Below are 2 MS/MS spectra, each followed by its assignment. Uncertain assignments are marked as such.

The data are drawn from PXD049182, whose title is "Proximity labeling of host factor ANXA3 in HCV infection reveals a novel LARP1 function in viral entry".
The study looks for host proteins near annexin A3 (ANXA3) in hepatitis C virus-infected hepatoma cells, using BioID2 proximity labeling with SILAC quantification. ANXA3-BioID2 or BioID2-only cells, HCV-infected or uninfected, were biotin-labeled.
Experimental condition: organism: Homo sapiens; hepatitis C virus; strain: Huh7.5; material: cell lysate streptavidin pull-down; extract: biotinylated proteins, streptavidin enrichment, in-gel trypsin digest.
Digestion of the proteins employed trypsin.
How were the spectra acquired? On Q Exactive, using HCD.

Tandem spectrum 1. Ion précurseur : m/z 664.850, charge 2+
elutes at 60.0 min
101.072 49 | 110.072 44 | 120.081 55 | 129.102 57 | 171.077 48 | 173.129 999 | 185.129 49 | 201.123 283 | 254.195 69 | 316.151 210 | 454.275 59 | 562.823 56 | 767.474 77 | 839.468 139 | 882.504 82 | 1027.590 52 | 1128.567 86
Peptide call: SLDMDSIIAEVK[Label:13C(6)15N(2)]
Assignment confidence: 0.99
From protein: Keratin, type II cytoskeletal 8 (KRT8, P05787)
Precursor neutral mass: 1327.685 Da
Residues the ladder does not order: S1-L2, S6-I8, A9-E10, V11-K12
Annotated peaks: 254.195: y2, 454.275: y4, 767.474: y7, 882.504: y8, 1128.567: y10, 201.123: b2, 316.151: b3, 173.129: a2, 185.129: int. IA

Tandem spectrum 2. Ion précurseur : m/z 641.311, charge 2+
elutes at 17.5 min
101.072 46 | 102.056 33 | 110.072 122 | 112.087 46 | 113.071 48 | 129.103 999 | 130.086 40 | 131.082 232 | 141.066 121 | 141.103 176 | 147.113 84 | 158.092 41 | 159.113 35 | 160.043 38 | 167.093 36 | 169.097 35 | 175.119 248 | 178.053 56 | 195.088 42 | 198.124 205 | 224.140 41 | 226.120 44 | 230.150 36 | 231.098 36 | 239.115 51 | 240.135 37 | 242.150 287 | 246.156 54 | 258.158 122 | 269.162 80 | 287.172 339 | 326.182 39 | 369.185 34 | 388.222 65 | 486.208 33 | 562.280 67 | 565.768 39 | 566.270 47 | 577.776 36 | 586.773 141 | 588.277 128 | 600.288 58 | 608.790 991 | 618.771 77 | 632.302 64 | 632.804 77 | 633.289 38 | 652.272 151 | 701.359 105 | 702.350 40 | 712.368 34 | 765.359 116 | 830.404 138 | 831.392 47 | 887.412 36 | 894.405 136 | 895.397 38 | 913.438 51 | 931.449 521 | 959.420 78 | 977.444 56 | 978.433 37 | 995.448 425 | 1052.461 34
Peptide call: [Carbamidomethyl]-TKTEISEM[Oxidation]NR
Assignment confidence: 0.45
Could also be: TK[Carbamidomethyl]TEISEM[Oxidation]NR (prob. 0.35)
Too few site-determining ions to place the modification firmly.
Precursor neutral mass: 1280.607 Da
Annotated peaks for the first candidate: 175.119: y1, 652.272: y5, 765.359: y6, 894.405: y7, 995.448: y8, 562.280: y9²⁺, 287.172: b2, 388.222: b3, 158.092: y1-NH3, 588.277: y5-CH4SO, 701.359: y6-CH4SO, 830.404: y7-CH4SO, 931.449: y8-CH4SO, 977.444: y8-H2O, 978.433: y8-NH3, 269.162: b2-H2O, 131.082: a1, 632.302: parent-H2O²⁺, 632.804: parent-NH3²⁺, 102.056: imm(E), 112.087: imm(R-NH3)